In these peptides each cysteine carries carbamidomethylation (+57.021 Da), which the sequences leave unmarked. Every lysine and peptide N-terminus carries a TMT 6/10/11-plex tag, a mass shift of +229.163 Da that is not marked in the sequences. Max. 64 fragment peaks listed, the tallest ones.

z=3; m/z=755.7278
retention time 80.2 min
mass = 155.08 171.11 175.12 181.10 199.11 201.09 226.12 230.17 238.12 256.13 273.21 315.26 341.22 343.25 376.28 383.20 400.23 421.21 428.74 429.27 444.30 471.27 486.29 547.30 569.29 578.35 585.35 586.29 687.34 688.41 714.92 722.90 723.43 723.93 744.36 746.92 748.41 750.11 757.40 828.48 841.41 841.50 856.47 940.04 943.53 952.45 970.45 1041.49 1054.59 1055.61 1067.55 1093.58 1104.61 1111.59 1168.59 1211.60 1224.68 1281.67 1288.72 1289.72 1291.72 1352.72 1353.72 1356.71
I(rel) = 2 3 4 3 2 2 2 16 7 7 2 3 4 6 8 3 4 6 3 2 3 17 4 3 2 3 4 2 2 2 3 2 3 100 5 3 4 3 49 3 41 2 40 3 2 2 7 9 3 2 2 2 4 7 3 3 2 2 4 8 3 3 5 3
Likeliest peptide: AQGVGDVPTGLAEPGTDAPQR, probability 0.99
Mods: only the fixed ones | Formula: C93[13C]4H158N27[15N]O34 | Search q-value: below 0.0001 | Species: Felis catus | Precursor neutral mass: 2264.162 Da | Residues whose order the peaks leave open: A1-Q2, G5-D6, P8-T9, P19-Q20
Peak labels:
y1	175.12
y3	400.23
y4	471.27
y5	586.29
y6	687.34
y7	744.36
y8	841.41
y8++	421.21
y9	970.45
y10	1041.49
y12	1211.60
b2	429.27
b3	486.29
b4	585.35
b6	757.40
b7	856.47
b10	1111.59
b11	1224.68
y3-NH3	383.20
y9-H2O	952.45
b10-H2O	1093.58
a1	273.21
a7	828.48
internal PG	155.08
internal GL	171.11
internal PT-H2O	181.10
internal PT	199.11
internal AE	201.09
internal PQ	226.12
internal PTG-H2O	238.12
internal PTG	256.13
internal PTGLAE	569.29
whole tag	230.17

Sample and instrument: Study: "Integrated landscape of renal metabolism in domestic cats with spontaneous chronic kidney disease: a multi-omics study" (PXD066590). The sample analysed here came from Felis catus. Experimental condition: material: kidney cortex. enzyme=trypsin. Acquisition instrument: Orbitrap Fusion Lumos.